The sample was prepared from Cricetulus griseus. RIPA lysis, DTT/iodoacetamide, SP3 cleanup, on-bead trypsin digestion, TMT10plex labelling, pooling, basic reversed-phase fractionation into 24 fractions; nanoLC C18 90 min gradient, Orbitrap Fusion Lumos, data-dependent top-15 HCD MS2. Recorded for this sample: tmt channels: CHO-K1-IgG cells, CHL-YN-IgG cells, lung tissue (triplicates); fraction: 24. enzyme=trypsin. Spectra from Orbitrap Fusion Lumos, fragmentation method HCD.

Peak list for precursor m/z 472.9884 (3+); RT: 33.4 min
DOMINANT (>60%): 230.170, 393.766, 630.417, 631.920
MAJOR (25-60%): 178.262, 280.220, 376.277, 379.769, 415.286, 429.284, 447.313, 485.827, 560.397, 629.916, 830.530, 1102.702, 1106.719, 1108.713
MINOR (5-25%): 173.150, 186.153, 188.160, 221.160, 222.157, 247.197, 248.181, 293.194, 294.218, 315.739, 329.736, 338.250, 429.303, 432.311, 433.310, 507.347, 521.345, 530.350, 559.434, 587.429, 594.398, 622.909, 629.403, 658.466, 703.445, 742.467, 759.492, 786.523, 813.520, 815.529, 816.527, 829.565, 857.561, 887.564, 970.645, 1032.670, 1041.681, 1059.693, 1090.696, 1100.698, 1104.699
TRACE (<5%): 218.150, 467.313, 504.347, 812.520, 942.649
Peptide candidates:
  (+229.16)-K(+229.16)AQALAK(+229.16) (99%)
Modified residues: a TMT 6/10/11-plex tag on the N-terminus, a TMT 6/10/11-plex tag on K1 and a TMT 6/10/11-plex tag on K7 | Formula: C56[13C]12H120N13[15N]3O15 | Monoisotopic mass: 1415.9433 Da | Precursor mass error: +0.1 ppm | Cleavages seen: 6 of 6 | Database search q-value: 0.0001 | Precursor neutral mass: 1415.943 Da | Order taken from the database: none
Explained peaks:
- 230.170: cleaved tag
- 294.218: b1++
- 329.736: b2++
- 376.277: y1+
- 393.766: b3++
- 429.284: b4++
- 429.303: y2-H2O+
- 447.313: y2+
- 467.313: precursor-NH3+++
- 485.827: b5++
- 521.345: b6++
- 559.434: a1+
- 560.397: y3+
- 587.429: b1+
- 658.466: b2+
- 742.467: y5-NH3+
- 759.492: y5+
- 786.523: b3+
- 829.565: a4+
- 830.530: y6+
- 857.561: b4+
- 942.649: a5+
- 970.645: b5+
- 1041.681: b6+